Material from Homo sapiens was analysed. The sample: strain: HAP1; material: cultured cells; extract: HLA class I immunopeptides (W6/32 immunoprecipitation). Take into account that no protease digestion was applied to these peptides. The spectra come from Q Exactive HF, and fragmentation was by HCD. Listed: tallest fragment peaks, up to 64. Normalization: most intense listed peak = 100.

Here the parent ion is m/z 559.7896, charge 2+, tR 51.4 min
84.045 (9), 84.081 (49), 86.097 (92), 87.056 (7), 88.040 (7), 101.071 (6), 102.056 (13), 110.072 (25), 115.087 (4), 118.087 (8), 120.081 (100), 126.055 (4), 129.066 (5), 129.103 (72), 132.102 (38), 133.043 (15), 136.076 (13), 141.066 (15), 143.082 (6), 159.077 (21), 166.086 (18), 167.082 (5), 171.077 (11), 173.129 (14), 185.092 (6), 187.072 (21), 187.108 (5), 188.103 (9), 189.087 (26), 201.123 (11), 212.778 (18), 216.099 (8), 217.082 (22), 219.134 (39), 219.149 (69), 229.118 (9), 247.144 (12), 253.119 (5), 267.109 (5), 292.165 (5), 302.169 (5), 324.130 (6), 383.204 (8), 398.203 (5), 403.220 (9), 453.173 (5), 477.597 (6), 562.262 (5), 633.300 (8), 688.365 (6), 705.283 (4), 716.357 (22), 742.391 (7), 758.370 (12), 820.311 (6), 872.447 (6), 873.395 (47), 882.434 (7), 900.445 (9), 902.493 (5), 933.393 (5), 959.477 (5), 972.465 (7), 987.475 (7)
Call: SELRETPSSL
Estimated probability: 99%
Modified residues: none
Chemical formula: C46H79N13O19
Theoretical neutral mass: 1117.5615 Da
Precursor mass error: +2.8 ppm
Matched intensity: 33%
Bond coverage: 4 of 9
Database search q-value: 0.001
Species: Homo sapiens
Precursor neutral mass: 1117.565 Da
Identified fragments:
m/z 84.045: imm. E-18
m/z 86.097: imm. L/I
m/z 102.056: imm. E
m/z 132.102: y1
m/z 189.087: a2
m/z 201.123: y2-18
m/z 217.082: b2
m/z 219.134: y2
m/z 302.169: a3
m/z 398.203: b7-18^2+
m/z 403.220: y4
m/z 688.365: a6
m/z 716.357: b6
m/z 872.447: a8
m/z 882.434: b8-18
m/z 900.445: b8
m/z 902.493: y8
m/z 959.477: a9
m/z 987.475: b9